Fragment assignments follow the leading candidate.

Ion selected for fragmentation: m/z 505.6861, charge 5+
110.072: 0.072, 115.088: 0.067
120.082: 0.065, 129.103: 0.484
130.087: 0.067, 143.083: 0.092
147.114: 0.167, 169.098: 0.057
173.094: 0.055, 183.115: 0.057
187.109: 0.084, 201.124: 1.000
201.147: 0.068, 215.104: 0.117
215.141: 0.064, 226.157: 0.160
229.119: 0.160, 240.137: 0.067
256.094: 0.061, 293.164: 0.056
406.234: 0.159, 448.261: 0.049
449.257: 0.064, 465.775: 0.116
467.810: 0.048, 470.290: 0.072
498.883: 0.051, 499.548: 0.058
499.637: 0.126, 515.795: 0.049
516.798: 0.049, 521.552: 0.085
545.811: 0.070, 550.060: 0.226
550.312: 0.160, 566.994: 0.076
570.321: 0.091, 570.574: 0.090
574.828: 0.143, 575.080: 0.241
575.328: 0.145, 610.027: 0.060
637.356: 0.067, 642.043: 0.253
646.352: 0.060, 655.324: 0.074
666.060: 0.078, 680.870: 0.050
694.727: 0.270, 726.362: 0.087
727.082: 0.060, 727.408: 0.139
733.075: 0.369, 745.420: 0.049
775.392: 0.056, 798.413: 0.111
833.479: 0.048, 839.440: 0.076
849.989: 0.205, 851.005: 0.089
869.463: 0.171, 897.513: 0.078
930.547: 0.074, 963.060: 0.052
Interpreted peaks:
147.114 y1
646.352 y6
775.392 y7
680.870 y12 2+
849.989 y15 2+
566.994 y15 3+
642.043 y17 3+
694.727 y19 3+
733.075 y20 3+
229.119 b2
129.103 y1-H2O
130.087 y1-NH3
201.124 a2
Top hit: DLVDSAPKPIKEKISKEDAEALK (good)
PTMs: none
Molecular formula: C111H190N28O38
Matched intensity: 41%
Protein: Large ribosomal subunit protein bL12 (rplL, A0A8S0WEH6)
Position in protein: 91-113
Observed mass: 2523.394 Da
Residues whose order the peaks leave open: D1-L2, S5-A6, P7-K8, P9-K11, E12-K16, D18-L22

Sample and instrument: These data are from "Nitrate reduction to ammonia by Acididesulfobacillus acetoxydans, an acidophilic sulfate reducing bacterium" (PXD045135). Organism: Acididesulfobacillus acetoxydans. Proteins were cut into peptides with trypsin. Recorded with HCD fragmentation (instrument: Orbitrap Exploris 480).